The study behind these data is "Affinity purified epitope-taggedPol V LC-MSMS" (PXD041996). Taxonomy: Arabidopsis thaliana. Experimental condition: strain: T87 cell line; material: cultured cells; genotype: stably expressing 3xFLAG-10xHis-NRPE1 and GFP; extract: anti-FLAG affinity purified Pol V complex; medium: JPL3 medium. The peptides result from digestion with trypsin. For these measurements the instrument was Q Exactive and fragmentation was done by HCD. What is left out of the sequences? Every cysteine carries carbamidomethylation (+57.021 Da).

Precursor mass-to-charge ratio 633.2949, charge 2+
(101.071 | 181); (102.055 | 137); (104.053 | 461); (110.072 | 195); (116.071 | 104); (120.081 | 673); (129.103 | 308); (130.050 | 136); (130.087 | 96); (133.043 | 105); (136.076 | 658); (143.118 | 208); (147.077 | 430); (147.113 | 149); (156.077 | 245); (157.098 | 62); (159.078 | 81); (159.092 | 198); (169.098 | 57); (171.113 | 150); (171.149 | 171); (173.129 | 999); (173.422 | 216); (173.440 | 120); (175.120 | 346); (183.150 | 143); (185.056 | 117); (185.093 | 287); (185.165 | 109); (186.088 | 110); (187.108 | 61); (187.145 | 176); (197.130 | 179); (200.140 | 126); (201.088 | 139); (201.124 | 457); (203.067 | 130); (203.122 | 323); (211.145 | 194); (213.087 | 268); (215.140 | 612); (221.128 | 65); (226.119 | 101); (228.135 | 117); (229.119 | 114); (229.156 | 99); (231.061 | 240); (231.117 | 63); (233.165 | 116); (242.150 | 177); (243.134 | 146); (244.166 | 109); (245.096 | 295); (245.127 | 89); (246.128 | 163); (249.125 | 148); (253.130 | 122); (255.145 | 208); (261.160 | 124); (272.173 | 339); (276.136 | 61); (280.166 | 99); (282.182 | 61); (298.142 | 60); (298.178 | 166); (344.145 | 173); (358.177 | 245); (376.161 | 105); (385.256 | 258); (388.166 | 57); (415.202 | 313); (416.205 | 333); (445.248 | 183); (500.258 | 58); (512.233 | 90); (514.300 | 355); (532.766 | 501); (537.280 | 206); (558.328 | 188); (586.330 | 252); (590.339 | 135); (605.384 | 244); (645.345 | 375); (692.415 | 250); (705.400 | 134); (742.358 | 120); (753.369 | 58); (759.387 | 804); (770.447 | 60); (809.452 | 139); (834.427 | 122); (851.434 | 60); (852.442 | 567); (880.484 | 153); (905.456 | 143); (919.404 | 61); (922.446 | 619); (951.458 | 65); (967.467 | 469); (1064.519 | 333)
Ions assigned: 175.120 y1+ +R | 272.173 y2+ +P | 385.256 y3+ +L | 514.300 y4+ +E | 645.345 y5+ +M | 759.387 y6+ +N | 922.446 y7+ +Y | 231.061 b2+ +DD | 344.145 b3+ +L | 255.145 y2-NH3+ | 742.358 y6-NH3+ | 203.067 a2+ | 102.055 immonium E | 104.053 immonium M | 136.076 immonium Y
Rank 1: DDLYNMELPR, firm
Formula: C54H84N14O19S; Calculated mass: 1264.5758 Da; Precursor error: -0.4 ppm; Matched intensity: 24%; Bonds covered: 8 of 9; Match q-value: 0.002